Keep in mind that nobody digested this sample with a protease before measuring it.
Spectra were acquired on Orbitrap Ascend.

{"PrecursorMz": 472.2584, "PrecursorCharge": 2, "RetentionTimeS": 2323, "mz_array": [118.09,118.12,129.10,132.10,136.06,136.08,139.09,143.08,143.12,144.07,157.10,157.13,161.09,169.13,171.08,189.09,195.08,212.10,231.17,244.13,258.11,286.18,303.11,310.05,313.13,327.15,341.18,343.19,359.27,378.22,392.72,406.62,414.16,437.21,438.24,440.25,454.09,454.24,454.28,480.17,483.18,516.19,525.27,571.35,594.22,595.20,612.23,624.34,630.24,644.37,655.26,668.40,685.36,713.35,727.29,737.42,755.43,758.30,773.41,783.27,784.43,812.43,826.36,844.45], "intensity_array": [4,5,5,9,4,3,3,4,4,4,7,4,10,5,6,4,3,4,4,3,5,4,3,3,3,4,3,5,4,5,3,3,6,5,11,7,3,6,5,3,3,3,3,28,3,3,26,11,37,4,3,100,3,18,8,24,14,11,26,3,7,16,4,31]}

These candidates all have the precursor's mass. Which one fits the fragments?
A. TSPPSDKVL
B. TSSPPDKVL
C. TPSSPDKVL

B (TSSPPDKVL). A count of matched b and y ions gives 8 for A, 10 for B and 7 for C.

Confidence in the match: 99%
Marked peaks: {"y1": 132.10, "a2": 161.09, "b2-H2O": 171.08, "b2": 189.09, "y2": 231.17, "int DK": 244.13, "b3-H2O": 258.11, "y5++": 286.18, "int PDK": 341.18, "y3": 359.27, "y7++": 378.22, "int PPDK": 438.24, "int PDKV": 440.25, "y5": 571.35, "y6": 668.40, "b7": 713.35, "y7-H2O": 737.42, "y7": 755.43}